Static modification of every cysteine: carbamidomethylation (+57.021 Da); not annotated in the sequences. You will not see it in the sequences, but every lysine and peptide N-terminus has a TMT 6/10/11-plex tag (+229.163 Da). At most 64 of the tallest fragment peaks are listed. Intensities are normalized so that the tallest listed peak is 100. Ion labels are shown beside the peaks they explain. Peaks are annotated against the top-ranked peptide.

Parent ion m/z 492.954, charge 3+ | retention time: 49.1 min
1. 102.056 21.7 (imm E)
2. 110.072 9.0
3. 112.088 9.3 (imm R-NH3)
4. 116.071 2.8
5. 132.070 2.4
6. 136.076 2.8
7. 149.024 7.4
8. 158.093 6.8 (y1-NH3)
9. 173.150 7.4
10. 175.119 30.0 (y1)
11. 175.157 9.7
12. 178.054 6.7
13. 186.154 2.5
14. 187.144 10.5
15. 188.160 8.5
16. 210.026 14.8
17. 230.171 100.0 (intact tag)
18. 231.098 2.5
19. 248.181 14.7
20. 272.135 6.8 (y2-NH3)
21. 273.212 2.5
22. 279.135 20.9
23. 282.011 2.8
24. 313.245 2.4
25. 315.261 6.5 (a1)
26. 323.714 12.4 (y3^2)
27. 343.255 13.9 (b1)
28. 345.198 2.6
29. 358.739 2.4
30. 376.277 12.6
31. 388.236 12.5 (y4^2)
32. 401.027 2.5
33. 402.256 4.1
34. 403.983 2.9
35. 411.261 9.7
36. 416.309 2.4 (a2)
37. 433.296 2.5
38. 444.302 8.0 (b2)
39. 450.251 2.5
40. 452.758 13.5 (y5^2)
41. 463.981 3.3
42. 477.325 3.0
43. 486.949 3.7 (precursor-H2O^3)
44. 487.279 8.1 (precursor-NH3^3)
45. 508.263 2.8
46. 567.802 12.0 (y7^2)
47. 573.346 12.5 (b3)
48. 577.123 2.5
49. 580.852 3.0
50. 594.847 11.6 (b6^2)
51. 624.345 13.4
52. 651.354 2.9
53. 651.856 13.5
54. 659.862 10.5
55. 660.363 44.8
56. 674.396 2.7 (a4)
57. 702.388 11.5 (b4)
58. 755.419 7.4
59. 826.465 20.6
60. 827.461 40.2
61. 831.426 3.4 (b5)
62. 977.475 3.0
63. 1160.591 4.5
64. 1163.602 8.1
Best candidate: LTEEEKNR
Estimated confidence: 0.99
Alternative assignments: n/a
Modifications: only the fixed ones; Chemical formula: C57[13C]8H111N15[15N]2O21; Share of listed intensity explained: 47%; Cleavages seen: 7 of 7; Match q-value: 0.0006; From protein: Alpha-S2-casein (CSN1S2, P02663); Position in protein: 168-175; Organism: Bos taurus; Measured neutral mass: 1475.840 Da

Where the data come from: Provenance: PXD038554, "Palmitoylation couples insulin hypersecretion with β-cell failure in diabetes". Organism(s): Mus musculus. Sample conditions: material: pancreatic islets; extract: acyl-RAC palmitoylated protein enrichment. enzyme=trypsin. The spectra were recorded on Q Exactive HF.